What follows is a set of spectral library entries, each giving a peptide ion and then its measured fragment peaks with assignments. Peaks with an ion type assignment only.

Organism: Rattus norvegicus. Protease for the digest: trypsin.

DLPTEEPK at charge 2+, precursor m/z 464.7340
102.055 7 E immonium
129.102 19 y1-H2O+
130.086 9 y1-NH3+
147.113 12 y1+
171.112 11 internal PT-CO
181.097 7 internal PT-H2O
199.107 11 internal PT
201.123 100 a2+
213.087 2 internal TE-H2O
226.154 8 y2-H2O+
229.118 5 b2+
231.097 5 internal TE
241.082 3 internal EE-H2O
244.165 54 y2+
259.092 4 internal EE
310.139 7 internal PTE-H2O
328.150 8 internal PTE
350.678 20 y6++
355.197 10 y3-H2O+
360.139 5 internal TEE
373.206 3 y3+
457.192 16 internal PTEE
484.240 3 y4-H2O+
502.249 6 y4+
603.297 19 y5+
682.336 2 y6-H2O+
700.350 19 y6+
Est. probability: 99%

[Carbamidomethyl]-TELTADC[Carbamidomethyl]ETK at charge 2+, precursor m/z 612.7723
102.055 16 E immonium
129.102 20 y1-H2O+
130.086 9 y1-NH3+
131.081 100 a1+
133.043 9 C(cam) immonium
145.097 5 internal TA-CO
147.112 14 y1+
173.091 8 internal TA
187.144 5 internal LT-CO
197.128 6 internal LT-H2O
215.138 13 internal LT
230.149 9 y2-H2O+
248.160 31 y2+
260.123 79 a2+
270.107 18 b2-H2O+
276.064 11 internal DC[Carbamidomethyl]
288.118 68 b2+
290.079 14 internal C[Carbamidomethyl]E
347.101 8 internal ADC[Carbamidomethyl]
359.191 12 y3-H2O+
373.116 4 internal C[Carbamidomethyl]ET-H2O
377.202 6 y3+
391.127 9 internal C[Carbamidomethyl]ET
401.201 8 b3+
405.106 8 internal DC[Carbamidomethyl]E
448.147 4 internal TADC[Carbamidomethyl]
476.142 3 internal ADC[Carbamidomethyl]E
506.153 5 internal DC[Carbamidomethyl]ET
519.222 4 y4-H2O+
537.232 30 y4+
652.258 17 y5+
723.295 22 y6+
806.332 4 y7-H2O+
824.342 38 y7+
919.414 5 y8-H2O+
937.425 29 y8+
1066.468 5 y9+
Est. probability: 85%

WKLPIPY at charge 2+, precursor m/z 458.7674
136.076 9 Y immonium
159.092 26 W immonium
182.082 5 y1+
279.134 100 y2+
298.155 19 b2-NH3+
315.182 10 b2+
410.256 7 b3-H2O+
428.266 17 b3+
508.293 7 b4-NH3+
525.319 8 b4+
Est. probability: 98%